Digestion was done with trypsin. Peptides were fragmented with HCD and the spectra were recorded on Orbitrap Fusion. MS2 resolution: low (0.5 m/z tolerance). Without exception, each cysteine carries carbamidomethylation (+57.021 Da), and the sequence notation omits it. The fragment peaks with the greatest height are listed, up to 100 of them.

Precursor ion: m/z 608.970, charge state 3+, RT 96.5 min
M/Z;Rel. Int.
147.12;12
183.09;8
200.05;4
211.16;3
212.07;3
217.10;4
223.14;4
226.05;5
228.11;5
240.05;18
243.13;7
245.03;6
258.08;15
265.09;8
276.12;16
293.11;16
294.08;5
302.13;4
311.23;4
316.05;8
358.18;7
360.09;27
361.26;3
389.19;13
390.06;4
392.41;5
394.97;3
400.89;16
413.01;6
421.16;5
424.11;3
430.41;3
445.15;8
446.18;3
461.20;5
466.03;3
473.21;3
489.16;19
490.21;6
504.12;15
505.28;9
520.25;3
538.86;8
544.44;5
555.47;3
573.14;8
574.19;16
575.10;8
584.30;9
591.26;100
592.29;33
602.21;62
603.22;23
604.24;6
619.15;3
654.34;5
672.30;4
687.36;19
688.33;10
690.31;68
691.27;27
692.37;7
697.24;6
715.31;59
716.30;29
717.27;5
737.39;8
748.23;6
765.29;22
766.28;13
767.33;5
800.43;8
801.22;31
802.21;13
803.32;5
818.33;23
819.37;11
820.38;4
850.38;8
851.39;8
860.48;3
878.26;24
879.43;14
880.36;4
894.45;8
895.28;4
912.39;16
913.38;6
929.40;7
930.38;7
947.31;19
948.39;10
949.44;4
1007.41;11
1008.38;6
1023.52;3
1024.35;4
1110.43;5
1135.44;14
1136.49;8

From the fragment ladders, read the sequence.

Neutral mass 1823.888 Da (precursor m/z 608.970, 3+).

y ions, from the C-terminus, starting at water plus a proton (19.018):
y1 147.12: +128.10 = K/Q
y2 276.12: +129.00 = E
y3 389.19: +113.07 = L/I
y5 591.26: +202.07 = possibly A + M, or D + S, or T + T (order not shown)
y6 690.31: +99.05 = V
y7 818.33: +128.02 = K/Q
y8 947.31: +128.98 = E
y9 1110.43: +163.12 = Y
The last y ion falls 714.47 short of MH+, which corresponds to residues left unassigned

From a start of one proton (1.007), the b ions read from the N-terminal end:
b2 211.16: +210.15 = possibly L/I + P (order not shown)
b3 358.18: +147.02 = F
b4 473.21: +115.03 = D
b5 602.21: +129.00 = E
b6 715.31: +113.10 = L/I
b7 878.26: +162.95 = Y
b8 1007.41: +129.15 = E
b9 1135.44: +128.03 = K/Q

From these steps alone: [210.15 Da]FDELYE(K/Q)V[202.07 Da]LE(K/Q). Any L could be I.

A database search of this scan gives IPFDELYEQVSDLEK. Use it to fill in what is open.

IP weighs 210.137, for the gap of 210.15.
SD weighs 202.059, for the gap of 202.07.
Calculated mass 1823.883 Da; observed 1823.888 Da.

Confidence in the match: confident
Peak assignments:
  147.12 y_1
  183.09 a_2
  211.16 b_2
  258.08 y_2-H2O
  276.12 y_2
  358.18 b_3
  389.19 y_3
  390.06 y_3 isotope
  473.21 b_4
  504.12 y_4 or b_8++
  574.19 y_5-NH3 or a_5
  584.30 b_5-H2O
  591.26 y_5
  592.29 y_5 isotope
  602.21 b_5
  603.22 b_5 isotope
  672.30 y_6-H2O
  690.31 y_6
  691.27 y_6 isotope
  697.24 b_6-H2O
  715.31 b_6
  716.30 b_6 isotope
  818.33 y_7
  819.37 y_7 isotope
  878.26 b_7
  879.43 b_7 isotope
  929.40 y_8-H2O
  947.31 y_8
  948.39 y_8 isotope
  1007.41 b_8
  1008.38 b_8 isotope
  1110.43 y_9
  1135.44 b_9
  1136.49 b_9 isotope